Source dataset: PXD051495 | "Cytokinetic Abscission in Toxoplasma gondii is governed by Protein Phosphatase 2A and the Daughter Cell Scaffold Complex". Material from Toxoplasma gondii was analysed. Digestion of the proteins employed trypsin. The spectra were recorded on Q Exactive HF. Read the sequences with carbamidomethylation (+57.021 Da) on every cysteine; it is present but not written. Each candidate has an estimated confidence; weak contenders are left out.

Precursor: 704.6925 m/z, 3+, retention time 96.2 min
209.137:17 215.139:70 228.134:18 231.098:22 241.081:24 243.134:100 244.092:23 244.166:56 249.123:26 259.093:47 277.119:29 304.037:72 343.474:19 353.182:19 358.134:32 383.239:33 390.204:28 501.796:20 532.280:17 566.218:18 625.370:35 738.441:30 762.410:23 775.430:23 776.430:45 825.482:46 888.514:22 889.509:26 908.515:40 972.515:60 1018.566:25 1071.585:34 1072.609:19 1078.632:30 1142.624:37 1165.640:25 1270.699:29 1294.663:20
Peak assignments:
- a2, 231.098
- b2-H2O, 241.081
- b2, 259.093
- internal NDQ, 358.134
- y3, 383.239
- y5, 625.370
- y6, 738.441
- y7, 825.482
- y8-CH4SO, 908.515
- y8, 972.515
- y9, 1071.585
- y10-CH4SO, 1078.632
- y10, 1142.624
Leading candidate: EEINDQLQAVM(+15.99)SLLEHVK
Match probability: 99%
Mods: oxidation on M11; Error: -0.6 ppm; Bonds covered: 8 of 17; Species: Toxoplasma gondii; Residues the ladder does not order: I3-Q8, L14-E15, H16-K18